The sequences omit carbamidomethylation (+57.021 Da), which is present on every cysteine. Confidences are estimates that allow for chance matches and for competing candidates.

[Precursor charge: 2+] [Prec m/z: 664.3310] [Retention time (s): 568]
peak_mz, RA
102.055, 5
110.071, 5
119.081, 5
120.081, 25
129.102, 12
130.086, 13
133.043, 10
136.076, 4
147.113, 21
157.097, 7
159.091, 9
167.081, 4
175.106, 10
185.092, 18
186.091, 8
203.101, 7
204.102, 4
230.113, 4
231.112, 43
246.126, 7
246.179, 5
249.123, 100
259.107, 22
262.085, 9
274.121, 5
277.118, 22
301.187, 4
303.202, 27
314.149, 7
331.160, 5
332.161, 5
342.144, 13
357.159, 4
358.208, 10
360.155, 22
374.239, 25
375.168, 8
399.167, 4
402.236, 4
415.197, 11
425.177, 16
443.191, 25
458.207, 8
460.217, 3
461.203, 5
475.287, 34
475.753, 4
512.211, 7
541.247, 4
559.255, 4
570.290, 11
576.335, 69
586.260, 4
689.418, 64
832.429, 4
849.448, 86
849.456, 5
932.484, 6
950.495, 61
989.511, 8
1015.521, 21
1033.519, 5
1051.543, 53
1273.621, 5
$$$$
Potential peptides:
#1 EFTTCLTTAGVK [99%]
Elemental formula: C57H94N14O20S; Mass error: -1.1 ppm; Intensity explained: 74%; Bonds covered: 10 of 11; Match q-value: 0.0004; Observed mass: 1326.647 Da
Peak identities: a2 = 249.123; y8 = 849.448; y6 = 576.335; y7 = 689.418; y9 = 950.495; y10 = 1051.543; y5 = 475.287; y3 = 303.202; y4 = 374.239; imm(F) = 120.081; b2-H2O = 259.107; b3-H2O = 360.155; b2 = 277.118; y1 = 147.113; internal TT-H2O = 185.092; y1-NH3 = 130.086; y1-H2O = 129.102; internal TT-CO = 175.106; imm(C(cam)) = 133.043; internal TC = 262.085; internal TCL = 375.168; internal CL-CO = 246.126; internal TT = 203.101; internal GV = 157.097; y9-H2O = 932.484; internal CL = 274.121; b4-H2O = 461.203; y2 = 246.179; a1 = 102.055; internal TTAG = 331.160; y8-NH3 = 832.429; internal TAG = 230.113; internal TCL-H2O = 357.159; y9++ = 475.753

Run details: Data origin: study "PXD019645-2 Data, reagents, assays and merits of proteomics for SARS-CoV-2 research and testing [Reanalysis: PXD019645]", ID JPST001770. Peptides were generated by digestion with trypsin. Source instrument: Orbitrap Fusion Lumos.